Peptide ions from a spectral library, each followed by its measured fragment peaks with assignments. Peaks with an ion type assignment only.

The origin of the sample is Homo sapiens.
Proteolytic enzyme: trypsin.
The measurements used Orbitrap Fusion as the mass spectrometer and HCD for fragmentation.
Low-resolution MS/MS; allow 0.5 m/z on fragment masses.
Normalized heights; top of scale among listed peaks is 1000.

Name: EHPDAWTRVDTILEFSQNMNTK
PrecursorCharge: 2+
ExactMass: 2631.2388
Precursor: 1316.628
peak_list:
- [129.23, 213, "y1-H2O"]
- [147.20, 187, "y1"]
- [267.11, 368, "b2"]
- [362.27, 464, "y3"]
- [493.20, 141, "y4"]
- [822.45, 271, "y7"]
- [969.47, 417, "y8"]
- [970.33, 159, "y8 M+1"]
- [1077.52, 199, "y18++"]
- [1098.50, 196, "y9"]
- [1183.80, 1000, "y20++"]
- [1207.52, 251, "b10"]
- [1252.22, 350, "y21++"]
- [1307.97, 1000, "prec-H2O++"]
- [1421.69, 157, "b12"]
- [1425.71, 190, "y12"]
- [1426.85, 204, "y12 M+1"]
- [1663.87, 133, "b14"]
Match confidence: secure

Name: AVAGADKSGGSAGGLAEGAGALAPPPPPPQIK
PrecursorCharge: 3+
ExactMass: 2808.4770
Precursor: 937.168
peak_list:
- [129.10, 287, "y1-H2O"]
- [147.13, 120, "y1"]
- [242.21, 176, "b3"]
- [388.92, 326, "y7++"]
- [437.40, 232, "y8++"]
- [582.33, 146, "y5"]
- [600.51, 107, "b15++"]
- [679.37, 219, "y6"]
- [700.52, 155, "b17++ or b8"]
- [729.03, 143, "b18++"]
- [776.49, 1000, "y7"]
- [777.60, 439, "y7 M+1"]
- [828.64, 187, "b21++"]
- [873.47, 280, "y8"]
- [970.56, 851, "y9"]
- [971.56, 459, "y9 M+1"]
- [1041.75, 197, "y10"]
- [1319.76, 404, "y30++"]
Match confidence: secure